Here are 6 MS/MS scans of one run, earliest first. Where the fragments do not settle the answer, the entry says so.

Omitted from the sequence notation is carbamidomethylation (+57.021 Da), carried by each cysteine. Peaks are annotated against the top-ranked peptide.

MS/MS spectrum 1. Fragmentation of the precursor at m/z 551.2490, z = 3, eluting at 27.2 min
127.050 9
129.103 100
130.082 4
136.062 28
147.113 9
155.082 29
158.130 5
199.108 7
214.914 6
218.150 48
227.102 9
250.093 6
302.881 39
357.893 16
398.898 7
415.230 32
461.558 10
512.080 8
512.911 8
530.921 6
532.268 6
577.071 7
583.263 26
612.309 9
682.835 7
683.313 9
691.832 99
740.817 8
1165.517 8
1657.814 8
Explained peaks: no assignments
Peptide call: no reliable match

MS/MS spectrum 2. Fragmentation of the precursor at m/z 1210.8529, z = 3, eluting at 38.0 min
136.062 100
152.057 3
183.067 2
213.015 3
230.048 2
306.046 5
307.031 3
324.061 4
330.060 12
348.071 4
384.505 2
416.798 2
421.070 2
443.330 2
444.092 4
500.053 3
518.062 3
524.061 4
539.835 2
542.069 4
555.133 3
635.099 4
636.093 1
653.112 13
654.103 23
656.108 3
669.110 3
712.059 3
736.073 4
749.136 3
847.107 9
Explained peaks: no assignments
Peptide call: no peptide assigned

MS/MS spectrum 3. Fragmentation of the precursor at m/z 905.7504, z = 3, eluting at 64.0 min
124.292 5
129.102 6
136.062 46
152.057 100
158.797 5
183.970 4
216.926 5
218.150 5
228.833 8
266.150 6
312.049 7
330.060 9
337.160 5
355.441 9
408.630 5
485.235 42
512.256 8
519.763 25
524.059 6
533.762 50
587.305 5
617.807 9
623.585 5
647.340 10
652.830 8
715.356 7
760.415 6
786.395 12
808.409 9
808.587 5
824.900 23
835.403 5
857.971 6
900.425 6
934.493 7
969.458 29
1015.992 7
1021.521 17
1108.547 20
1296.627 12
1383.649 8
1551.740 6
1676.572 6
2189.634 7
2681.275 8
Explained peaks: no assignments
Peptide call: no peptide assigned

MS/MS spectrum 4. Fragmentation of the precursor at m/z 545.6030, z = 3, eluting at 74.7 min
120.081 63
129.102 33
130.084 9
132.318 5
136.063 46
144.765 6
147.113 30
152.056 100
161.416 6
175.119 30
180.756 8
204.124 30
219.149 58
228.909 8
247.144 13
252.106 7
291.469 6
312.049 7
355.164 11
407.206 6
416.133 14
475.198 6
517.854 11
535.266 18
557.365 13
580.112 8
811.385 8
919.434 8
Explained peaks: no assignments
Peptide call: not identified

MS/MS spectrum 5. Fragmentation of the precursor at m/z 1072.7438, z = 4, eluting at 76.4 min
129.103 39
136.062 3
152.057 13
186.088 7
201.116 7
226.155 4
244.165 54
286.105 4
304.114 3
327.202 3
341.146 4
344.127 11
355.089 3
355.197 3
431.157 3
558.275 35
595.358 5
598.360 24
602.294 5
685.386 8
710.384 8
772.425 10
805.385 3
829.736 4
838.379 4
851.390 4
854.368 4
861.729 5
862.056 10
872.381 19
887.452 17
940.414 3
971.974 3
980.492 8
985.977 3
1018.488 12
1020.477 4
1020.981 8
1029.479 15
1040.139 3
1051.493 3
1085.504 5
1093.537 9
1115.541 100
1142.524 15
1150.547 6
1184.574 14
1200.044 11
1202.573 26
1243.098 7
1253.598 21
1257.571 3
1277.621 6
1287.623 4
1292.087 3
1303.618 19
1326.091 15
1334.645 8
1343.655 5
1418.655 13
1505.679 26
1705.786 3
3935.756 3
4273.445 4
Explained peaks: no assignments
Peptide call: no confident match

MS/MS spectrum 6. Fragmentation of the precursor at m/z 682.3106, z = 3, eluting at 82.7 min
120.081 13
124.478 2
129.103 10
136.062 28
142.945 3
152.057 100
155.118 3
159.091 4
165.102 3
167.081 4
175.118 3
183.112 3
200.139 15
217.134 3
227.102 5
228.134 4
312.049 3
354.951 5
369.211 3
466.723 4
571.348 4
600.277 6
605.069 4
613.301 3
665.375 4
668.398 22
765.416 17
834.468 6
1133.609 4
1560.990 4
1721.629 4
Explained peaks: no assignments
Peptide call: unknown

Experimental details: Taxonomy: Homo sapiens. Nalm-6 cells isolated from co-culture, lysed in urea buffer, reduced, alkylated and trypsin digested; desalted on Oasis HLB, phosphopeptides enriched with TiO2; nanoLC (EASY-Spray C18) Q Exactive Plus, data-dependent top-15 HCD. Experimental condition: strain: Nalm-6; material: leukaemia cells isolated from co-culture; health: acute lymphoblastic leukaemia; medium: RPMI 1640 with 10% FBS; extract: phosphopeptides (TiO2 enrichment). The protease used was trypsin.